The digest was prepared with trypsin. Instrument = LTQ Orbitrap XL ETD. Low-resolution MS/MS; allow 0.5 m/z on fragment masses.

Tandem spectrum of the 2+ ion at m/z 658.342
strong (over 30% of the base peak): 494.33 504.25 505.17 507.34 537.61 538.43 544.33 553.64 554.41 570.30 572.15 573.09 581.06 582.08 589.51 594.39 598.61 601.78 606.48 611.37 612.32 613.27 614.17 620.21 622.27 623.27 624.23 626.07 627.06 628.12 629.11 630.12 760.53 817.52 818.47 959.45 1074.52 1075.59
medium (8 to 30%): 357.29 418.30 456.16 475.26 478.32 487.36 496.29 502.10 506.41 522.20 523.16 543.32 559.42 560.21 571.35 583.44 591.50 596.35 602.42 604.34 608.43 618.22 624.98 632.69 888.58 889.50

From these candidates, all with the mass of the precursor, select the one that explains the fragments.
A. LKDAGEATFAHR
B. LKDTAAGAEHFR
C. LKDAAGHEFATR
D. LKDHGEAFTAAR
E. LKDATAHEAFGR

Candidate C: LKDAAGHEFATR.

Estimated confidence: 99%
Matched peaks: b3 at 357.29 | y4 at 494.33 | y11(2+) at 601.78 | y5 at 623.27 | y6 at 760.53 | y7 at 817.52 | y8 at 888.58 | y9 at 959.45 | y10 at 1074.52 | y10+i at 1075.59